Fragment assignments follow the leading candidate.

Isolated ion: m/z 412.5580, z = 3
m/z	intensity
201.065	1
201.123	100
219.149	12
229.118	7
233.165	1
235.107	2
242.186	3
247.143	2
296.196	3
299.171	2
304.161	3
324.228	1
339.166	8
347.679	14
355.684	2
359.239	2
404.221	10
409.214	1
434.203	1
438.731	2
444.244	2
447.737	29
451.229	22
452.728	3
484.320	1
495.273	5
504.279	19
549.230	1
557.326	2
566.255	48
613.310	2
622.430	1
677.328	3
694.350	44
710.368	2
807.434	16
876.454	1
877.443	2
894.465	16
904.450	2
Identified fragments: 304.161 (y2 +ER), 451.229 (y3 +F), 566.255 (y4 +D), 694.350 (y5 +K), 347.679 (y5^2), 807.434 (y6 +L), 404.221 (y6^2), 894.465 (y7 +S), 447.737 (y7^2), 504.279 (y8^2 +L), 229.118 (b2 +DI), 434.203 (y3-17), 549.230 (y4-17), 677.328 (y5-17), 339.166 (y5-17^2), 876.454 (y7-18), 877.443 (y7-17), 438.731 (y7-18^2), 495.273 (y8-18^2), 201.123 (a2), 242.186 (LK internal), 444.244 (SLKD internal)
Peptide call: DILSLKDFER
ID confidence: 99%
Formula: C55H90N14O18 | Theoretical neutral mass: 1234.6558 Da | Intensity explained: 89% | Backbone bonds with an ion: 7 of 9 | Residues the ladder does not order: D1-I2, E9-R10

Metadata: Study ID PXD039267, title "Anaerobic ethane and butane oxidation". Conditions of this sample: organism: enrichment culture dominated by Candidatus Alkanivorans nitratireducens; material: enrichment culture cells; treatment: butane and nitrate; time: Phase 2 (nitrite reduction after nitrate depletion); setting: anaerobic bioreactor. The protease used was trypsin. Instrument used: Q Exactive. Fragmentation used: HCD.